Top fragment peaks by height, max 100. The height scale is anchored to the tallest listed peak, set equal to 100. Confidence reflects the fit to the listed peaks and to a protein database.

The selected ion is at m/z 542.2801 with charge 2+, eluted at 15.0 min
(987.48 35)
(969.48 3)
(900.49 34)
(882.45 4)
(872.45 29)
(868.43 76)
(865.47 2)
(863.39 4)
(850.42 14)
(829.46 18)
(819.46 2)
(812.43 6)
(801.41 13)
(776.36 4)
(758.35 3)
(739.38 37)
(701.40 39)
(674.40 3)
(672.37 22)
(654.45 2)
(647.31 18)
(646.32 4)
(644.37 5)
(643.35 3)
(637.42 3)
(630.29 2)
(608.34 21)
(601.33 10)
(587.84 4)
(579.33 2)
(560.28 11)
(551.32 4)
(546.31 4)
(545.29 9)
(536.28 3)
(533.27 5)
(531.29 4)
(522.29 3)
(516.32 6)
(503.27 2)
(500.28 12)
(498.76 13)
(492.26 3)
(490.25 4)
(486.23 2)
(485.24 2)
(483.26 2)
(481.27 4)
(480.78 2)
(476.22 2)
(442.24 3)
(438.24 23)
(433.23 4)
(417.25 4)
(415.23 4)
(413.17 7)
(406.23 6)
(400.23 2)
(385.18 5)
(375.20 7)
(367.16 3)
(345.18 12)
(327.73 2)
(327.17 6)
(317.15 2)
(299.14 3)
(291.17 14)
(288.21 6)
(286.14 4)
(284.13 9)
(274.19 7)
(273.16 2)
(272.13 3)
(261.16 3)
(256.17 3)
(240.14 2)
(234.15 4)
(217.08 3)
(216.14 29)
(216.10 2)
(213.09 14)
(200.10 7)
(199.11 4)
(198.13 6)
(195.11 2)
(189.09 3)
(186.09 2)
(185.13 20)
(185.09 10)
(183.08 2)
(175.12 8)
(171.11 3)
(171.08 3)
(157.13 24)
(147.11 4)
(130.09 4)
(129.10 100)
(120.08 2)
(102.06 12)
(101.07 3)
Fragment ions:
| m/z | ion |
|---|---|
| 147.11 | y1 |
| 234.15 | y2 |
| 291.17 | y3 |
| 438.24 | y4 |
| 551.32 | y5 |
| 608.34 | y6 |
| 739.38 | y7 |
| 868.43 | y8 |
| 498.76 | y9(2+) |
| 216.14 | b2 |
| 345.18 | b3 |
| 476.22 | b4 |
| 646.32 | b6 |
| 850.42 | b8 |
| 129.10 | y1-H2O |
| 130.09 | y1-NH3 |
| 273.16 | y3-H2O |
| 490.25 | y9-NH3(2+) |
| 198.13 | b2-H2O |
| 199.11 | b2-NH3 |
| 327.17 | b3-H2O |
| 776.36 | b7-NH3 |
| 533.27 | precursor-H2O(2+) |
| 102.06 | imm(E) |
| 120.08 | imm(F) |
Likeliest peptide: SKEMGIFGSK
Reliability: 0.99
Theoretical neutral mass: 1082.5430 Da
Likely co-fragmented peptide: ALAQGQVELR, charge 2, m/z 542.81; its peaks: y1 175.12, b2 185.13, b3 256.17, y2 288.21, y3 417.25, y4 516.32, y6 701.40, y7 829.46, y8 900.49

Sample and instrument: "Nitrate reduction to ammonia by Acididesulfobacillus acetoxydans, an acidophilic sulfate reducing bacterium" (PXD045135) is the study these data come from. The sample was taken from Acididesulfobacillus acetoxydans. Acididesulfobacillus acetoxydans, an acidophilic sulfate reducer, was grown with nitrate or sulfate as electron acceptor to find enzymes of dissimilatory nitrate reduction to ammonium. Comparative proteomics of four biological replicates per condition was performed. The digestion used trypsin. Instrument: Orbitrap Exploris 480, HCD.